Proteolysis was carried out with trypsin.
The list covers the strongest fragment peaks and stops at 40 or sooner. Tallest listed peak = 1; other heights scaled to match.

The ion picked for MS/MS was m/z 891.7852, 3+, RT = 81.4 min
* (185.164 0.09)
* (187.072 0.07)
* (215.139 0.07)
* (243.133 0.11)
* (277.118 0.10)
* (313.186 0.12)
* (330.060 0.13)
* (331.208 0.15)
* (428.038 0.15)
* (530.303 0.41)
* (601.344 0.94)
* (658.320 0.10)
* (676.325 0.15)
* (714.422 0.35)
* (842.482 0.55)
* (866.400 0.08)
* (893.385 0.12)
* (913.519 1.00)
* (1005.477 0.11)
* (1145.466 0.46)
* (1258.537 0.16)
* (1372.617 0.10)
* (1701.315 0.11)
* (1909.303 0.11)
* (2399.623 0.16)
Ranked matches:
1) GEEVSRPC(+57.02)DDILFEIAQLAAQGVR | 0.90
Elemental formula: C114H185N33O39S; Share of listed intensity explained: 78%; Bond coverage: 10 of 23; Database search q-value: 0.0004; Precursor neutral mass: 2672.334 Da; Order not shown by the fragments: G1-E2, E3-R6, P7-D10, L12-I15, A20-Q21, G22-R24
Peaks accounted for:
  187.072 b2
  215.139 internal EI-CO
  243.133 internal EI
  277.118 internal FE
  313.186 internal IAQ
  331.208 y3
  530.303 y5
  601.344 y6
  658.320 b6
  714.422 y7
  842.482 y8
  913.519 y9
  1145.466 b10
  1258.537 b11